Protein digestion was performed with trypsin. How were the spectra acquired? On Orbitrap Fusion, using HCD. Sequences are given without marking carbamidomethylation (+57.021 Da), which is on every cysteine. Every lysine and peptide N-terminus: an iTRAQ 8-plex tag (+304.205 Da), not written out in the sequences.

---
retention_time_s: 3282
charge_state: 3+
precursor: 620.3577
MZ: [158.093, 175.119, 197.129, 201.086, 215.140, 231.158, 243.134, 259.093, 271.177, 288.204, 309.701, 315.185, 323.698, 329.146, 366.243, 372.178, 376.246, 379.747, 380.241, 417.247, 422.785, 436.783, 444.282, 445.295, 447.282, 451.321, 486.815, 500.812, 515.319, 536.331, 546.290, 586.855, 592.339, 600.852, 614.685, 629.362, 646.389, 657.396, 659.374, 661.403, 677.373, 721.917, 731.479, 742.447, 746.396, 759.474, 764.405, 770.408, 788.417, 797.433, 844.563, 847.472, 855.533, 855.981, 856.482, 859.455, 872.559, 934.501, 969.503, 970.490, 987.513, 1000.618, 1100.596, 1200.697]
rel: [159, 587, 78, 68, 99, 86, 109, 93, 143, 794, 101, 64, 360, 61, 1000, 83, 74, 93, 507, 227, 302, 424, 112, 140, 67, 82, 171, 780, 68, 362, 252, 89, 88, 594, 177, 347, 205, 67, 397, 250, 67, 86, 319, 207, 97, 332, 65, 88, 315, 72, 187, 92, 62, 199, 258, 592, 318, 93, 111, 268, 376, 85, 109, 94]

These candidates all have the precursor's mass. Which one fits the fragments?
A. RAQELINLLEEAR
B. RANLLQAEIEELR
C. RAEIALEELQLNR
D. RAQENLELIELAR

B fits best. Count of matched b and y ions: 2 for A, 23 for B, 3 for C and 2 for D.

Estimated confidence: 99%
Fragment assignments:
| m/z | ion |
|---|---|
| 175.119 | y1 |
| 288.204 | y2 |
| 417.247 | y3 |
| 546.290 | y4 |
| 659.374 | y5 |
| 788.417 | y6 |
| 859.455 | y7 |
| 987.513 | y8 |
| 1100.596 | y9 |
| 231.158 | b1²⁺ |
| 646.389 | b3 |
| 323.698 | b3²⁺ |
| 759.474 | b4 |
| 380.241 | b4²⁺ |
| 872.559 | b5 |
| 436.783 | b5²⁺ |
| 1000.618 | b6 |
| 500.812 | b6²⁺ |
| 536.331 | b7²⁺ |
| 1200.697 | b8 |
| 600.852 | b8²⁺ |
| 657.396 | b9²⁺ |
| 721.917 | b10²⁺ |
| 158.093 | y1-NH3 |
| 271.177 | y2-NH3 |
| 770.408 | y6-H2O |
| 969.503 | y8-H2O |
| 970.490 | y8-NH3 |
| 515.319 | b2-NH3 |
| 629.362 | b3-NH3 |
| 315.185 | b3-NH3²⁺ |
| 742.447 | b4-NH3 |
| 855.533 | b5-NH3 |
| 592.339 | b8-NH3²⁺ |
| 731.479 | a4 |
| 844.563 | a5 |
| 614.685 | precursor-NH3³⁺ |
| 201.086 | internal AE |
| 215.140 | internal EI-CO |
| 243.134 | internal EI |
| 259.093 | internal EE |
| 329.146 | internal QAE |
| 372.178 | internal EIE |